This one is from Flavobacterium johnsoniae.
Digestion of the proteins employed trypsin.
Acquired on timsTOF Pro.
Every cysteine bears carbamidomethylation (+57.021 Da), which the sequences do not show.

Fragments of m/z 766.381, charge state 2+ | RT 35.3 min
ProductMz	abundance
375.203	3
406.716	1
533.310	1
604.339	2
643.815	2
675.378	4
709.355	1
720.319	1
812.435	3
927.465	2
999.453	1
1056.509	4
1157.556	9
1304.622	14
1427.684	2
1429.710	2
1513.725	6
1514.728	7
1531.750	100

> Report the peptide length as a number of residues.
The peptide has 14 residues.

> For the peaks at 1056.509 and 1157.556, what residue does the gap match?
A difference of 101.047 is observed; it matches threonine (T), residue mass 101.048.

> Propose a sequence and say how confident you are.
NLFTEDHAALTGSR (near certain)

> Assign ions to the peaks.
375.203: b3, 406.716: y8++, 533.310: y5, 604.339: y6, 643.815: y12-H2O++, 675.378: y7, 709.355: y13++, 720.319: b6, 812.435: y8, 927.465: y9, 999.453: b9, 1056.509: y10, 1157.556: y11, 1304.622: y12, 1531.750: parent

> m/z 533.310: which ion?
m/z 533.310 = y5; the last 5 residues (LTGSR), charge 1+.

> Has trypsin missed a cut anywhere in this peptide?
Missed cleavages: none.

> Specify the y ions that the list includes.
y5, y6, y7, y8, y9, y10, y11, y12 and y13.

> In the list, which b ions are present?
b3, b6 and b9.